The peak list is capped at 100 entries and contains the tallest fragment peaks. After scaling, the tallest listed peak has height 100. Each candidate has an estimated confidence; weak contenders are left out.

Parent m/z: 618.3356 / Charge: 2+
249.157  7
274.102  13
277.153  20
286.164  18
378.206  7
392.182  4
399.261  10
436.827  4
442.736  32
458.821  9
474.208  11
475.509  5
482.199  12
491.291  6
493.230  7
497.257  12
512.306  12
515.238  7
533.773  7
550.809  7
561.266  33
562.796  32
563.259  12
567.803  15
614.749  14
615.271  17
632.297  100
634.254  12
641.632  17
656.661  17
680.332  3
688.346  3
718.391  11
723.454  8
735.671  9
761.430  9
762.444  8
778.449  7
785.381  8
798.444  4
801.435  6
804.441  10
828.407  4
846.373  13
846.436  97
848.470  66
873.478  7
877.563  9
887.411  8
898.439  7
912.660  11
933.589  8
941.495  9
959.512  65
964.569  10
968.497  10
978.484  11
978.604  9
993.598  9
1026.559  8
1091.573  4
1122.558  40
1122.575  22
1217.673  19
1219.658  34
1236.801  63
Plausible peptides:
- LYLK(+86.04)AEQER - high
Calculated monoisotopic mass: 1234.6558 Da
Precursor error: +0.7 ppm
Matched intensity: 36%
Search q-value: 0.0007
Peak labels:
632.297 → y_5
846.436 → y_6
959.512 → y_7
561.266 → y_4
1122.575 → y_8
277.153 → b_2
615.271 → y_5-NH3
399.261 → internal LK(+86.04)A
804.441 → b_6
941.495 → y_7-H2O
249.157 → a_2
828.407 → y_6-H2O

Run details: The origin of the sample is Mus musculus. Proteolysis was carried out with trypsin. Mass spectrometer: timsTOF Pro. Processing: isotope clusters collapsed and converted to charge 1; other peaks left as measured.